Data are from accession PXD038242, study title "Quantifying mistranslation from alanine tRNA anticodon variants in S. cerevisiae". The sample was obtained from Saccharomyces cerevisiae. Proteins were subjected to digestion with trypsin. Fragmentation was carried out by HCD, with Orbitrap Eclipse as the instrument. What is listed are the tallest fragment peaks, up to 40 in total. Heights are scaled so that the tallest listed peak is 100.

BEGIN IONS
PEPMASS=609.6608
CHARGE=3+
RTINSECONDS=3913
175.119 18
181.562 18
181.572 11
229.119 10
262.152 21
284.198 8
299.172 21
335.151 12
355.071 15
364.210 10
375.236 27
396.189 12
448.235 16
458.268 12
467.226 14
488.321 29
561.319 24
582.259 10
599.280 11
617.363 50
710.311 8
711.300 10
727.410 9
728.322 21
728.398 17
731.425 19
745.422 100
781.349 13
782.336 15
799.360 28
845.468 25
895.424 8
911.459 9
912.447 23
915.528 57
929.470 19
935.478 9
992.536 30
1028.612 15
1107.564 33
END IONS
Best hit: QK[+42.0106]NADEALK[+42.0106]QEILSR (90%)
Theoretical neutral mass: 1825.9534 Da
Explained intensity: 69%
Precursor neutral mass: 1825.961 Da
Order not shown by the fragments: Q1-K2, N3-D5
Assignments: {"175.12": "y1", "262.15": "y2", "375.24": "y3", "488.32": "y4", "617.36": "y5", "745.42": "y6", "915.53": "y7", "458.27": "y7^2", "1028.61": "y8", "299.17": "b2", "599.28": "b5", "728.32": "b6", "799.36": "b7", "912.45": "b8", "727.41": "y6-H2O", "728.40": "y6-NH3", "364.21": "y6-H2O^2", "396.19": "b3-NH3", "467.23": "b4-NH3", "582.26": "b5-NH3", "710.31": "b6-H2O", "711.30": "b6-NH3", "781.35": "b7-H2O", "782.34": "b7-NH3", "895.42": "b8-NH3", "284.20": "int LK[+42.0106]"}